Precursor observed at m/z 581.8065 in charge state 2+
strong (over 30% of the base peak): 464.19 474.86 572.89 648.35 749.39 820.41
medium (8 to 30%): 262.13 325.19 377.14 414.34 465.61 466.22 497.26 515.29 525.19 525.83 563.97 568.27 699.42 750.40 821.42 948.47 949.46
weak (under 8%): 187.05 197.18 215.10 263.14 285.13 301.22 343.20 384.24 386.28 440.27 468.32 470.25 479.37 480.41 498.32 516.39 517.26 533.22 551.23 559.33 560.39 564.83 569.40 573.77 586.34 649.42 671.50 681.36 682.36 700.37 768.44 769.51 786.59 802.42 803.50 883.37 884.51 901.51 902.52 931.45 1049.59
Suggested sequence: ITQATALSDSR
Probability correct: 0.99
Close rivals: nothing close
Formula: C47H83N15O19 | Calculated monoisotopic mass: 1161.5990 Da | Observed mass: 1161.598 Da | Order not fixed by the main ion series: S10-R11
Peak labels: parent-H2O++ = 572.89, y9++ = 474.86, y7+ = 749.39, y4+ = 464.19, y6+ = 648.35, y8+ = 820.41, y2+ = 262.13, y9+ = 948.47, b4+ = 414.34, b7+ = 699.42, y7+ 13C = 750.40, y3+ = 377.14, b6-H2O+ = 568.27, y10++ = 525.19, b5-H2O+ = 497.26, b5+ = 515.29, y8+ 13C = 821.42, y9+ 13C = 949.46, b3-H2O+ = 325.19, b7-H2O+ = 681.36, y6+ 13C = 649.42, b9+ = 901.51, b2+ = 215.10, y5-H2O+ = 559.33, y10+ = 1049.59, b7+ 13C = 700.37, b3+ = 343.20, b8-H2O+ = 768.44, a4+ = 386.28, y8-H2O+ = 802.42, b9-H2O+ = 883.37, b9+ 13C = 902.52, y8-H2O+ 13C = 803.50, y9-NH3+ = 931.45, b6+ = 586.34, a2+ = 187.05, y5-H2O+ 13C = 560.39, b2-H2O+ = 197.18

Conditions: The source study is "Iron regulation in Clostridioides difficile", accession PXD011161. Biological source: Clostridioides difficile 050-P50-2011. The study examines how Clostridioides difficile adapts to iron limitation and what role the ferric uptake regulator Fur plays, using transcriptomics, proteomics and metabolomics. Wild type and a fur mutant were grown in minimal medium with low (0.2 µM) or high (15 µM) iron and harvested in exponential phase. Conditions of this sample: material: cells (cytoplasmic proteome); genotype: wild type; treatment: high iron; dose: 15 µM iron; time: exponential growth phase; medium: Clostridium difficile minimal medium (CDMM). Proteins were proteolysed with trypsin. The instrument was LTQ Orbitrap Elite, and the fragmentation method was CID. The fragment scans are low resolution (about ±0.5 m/z).